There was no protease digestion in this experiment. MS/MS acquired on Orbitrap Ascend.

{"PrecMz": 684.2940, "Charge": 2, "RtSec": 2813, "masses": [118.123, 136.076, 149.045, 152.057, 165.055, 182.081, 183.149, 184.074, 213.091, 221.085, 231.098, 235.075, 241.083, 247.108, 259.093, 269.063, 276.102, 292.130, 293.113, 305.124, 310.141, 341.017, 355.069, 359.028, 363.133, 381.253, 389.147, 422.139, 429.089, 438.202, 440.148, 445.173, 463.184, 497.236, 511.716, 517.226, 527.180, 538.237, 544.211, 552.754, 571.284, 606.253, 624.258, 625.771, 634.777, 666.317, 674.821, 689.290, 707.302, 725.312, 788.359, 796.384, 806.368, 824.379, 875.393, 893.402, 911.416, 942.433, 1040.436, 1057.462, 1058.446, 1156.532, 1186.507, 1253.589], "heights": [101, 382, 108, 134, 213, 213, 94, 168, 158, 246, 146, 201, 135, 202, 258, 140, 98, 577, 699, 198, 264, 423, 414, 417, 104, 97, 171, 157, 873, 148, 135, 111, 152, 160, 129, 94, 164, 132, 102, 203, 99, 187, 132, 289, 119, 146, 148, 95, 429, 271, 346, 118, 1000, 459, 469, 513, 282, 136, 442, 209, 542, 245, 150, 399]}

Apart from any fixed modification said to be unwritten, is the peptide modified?
Yes. Modification(s): oxidation on M9.

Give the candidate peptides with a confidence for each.
EELDHTVSM(+15.99)QY - 99%

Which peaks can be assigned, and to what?
mz,ion
182.081,y1
310.141,y2
544.211,y4
259.093,b2
624.258,b5
725.312,b6
824.379,b7
911.416,b8
1058.446,b9
1186.507,b10
292.130,y2-H2O
293.113,y2-NH3
440.148,y3-NH3
527.180,y4-NH3
241.083,b2-H2O
606.253,b5-H2O
707.302,b6-H2O
806.368,b7-H2O
893.402,b8-H2O
1040.436,b9-H2O
231.098,a2
796.384,a7
235.075,internal-SM(+15.99)
276.102,internal-M(+15.99)Q
363.133,internal-SM(+15.99)Q
136.076,immonium Y

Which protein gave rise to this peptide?
LIM domain kinase 2 (LIMK2, P53671), residues 620 to 630.